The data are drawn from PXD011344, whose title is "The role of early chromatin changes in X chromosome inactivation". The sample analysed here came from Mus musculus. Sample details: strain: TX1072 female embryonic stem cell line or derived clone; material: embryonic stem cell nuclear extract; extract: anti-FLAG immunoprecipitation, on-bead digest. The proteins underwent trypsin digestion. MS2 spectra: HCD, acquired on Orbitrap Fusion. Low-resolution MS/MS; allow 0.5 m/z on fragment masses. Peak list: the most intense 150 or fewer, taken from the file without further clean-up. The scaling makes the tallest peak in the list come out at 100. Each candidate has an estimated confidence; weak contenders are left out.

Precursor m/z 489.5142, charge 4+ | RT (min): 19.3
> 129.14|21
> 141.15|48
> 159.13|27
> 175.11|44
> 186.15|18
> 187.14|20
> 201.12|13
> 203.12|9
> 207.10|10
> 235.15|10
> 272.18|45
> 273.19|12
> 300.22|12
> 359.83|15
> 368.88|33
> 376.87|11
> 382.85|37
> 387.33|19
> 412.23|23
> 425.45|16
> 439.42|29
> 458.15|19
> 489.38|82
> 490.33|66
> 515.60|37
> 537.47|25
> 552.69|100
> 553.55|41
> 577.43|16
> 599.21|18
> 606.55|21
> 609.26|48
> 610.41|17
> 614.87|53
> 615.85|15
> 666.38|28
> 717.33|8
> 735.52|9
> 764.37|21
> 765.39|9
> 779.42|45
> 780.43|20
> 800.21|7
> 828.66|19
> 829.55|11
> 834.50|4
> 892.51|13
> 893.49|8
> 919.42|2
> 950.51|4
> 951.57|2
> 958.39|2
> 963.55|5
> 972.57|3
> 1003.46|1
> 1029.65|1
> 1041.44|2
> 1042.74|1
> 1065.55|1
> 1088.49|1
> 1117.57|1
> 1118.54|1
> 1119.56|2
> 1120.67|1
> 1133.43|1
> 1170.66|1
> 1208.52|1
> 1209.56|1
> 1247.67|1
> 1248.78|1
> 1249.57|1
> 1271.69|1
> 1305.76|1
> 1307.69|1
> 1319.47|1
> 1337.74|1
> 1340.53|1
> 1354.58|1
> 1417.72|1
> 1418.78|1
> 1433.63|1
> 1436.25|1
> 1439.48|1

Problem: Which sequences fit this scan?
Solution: LWGTARPGSHLLEQHPR [confident, 99%]

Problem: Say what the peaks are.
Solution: 159.13 = W immonium; 175.11 = y1; 272.18 = y2; 300.22 = b2; 458.15 = b4; 515.60 = y8++; 537.47 = y4; 552.69 = y15+++; 614.87 = y16+++; 666.38 = y5; 764.37 = b7-H2O; 779.42 = y6; 780.43 = y6 isotope; 800.21 = y14++; 828.66 = y15++; 892.51 = y7; 893.49 = y7 isotope; 1418.78 = b13